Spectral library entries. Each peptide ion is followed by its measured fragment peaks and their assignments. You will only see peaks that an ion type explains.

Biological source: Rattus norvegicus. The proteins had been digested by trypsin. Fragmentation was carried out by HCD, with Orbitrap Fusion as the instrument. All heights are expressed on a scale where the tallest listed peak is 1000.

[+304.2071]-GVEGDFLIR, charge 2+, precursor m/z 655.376
120.081,203 Imm-F;157.108,38 y1-H2O;
158.092,74 y1-NH3;175.119,760 y1;
233.165,40 int(FL-CO);261.160,73 int(FL);
271.176,167 y2-NH3;288.203,102 y2;
305.214,163 cleaved tag;320.124,38 int(GDF);
362.236,78 b1;384.260,42 y3-NH3;
401.288,44 y3;433.207,34 int(GDFL);
433.309,40 a2;461.304,94 b2;
531.328,39 y4-NH3;548.356,1000 y4;
590.347,63 b3;647.367,49 b4;
663.383,34 y5;720.404,233 y6;
762.395,483 b5;849.447,43 y7;
881.471,51 a6;909.464,236 b6;
1022.545,100 b7
Est. probability: 99%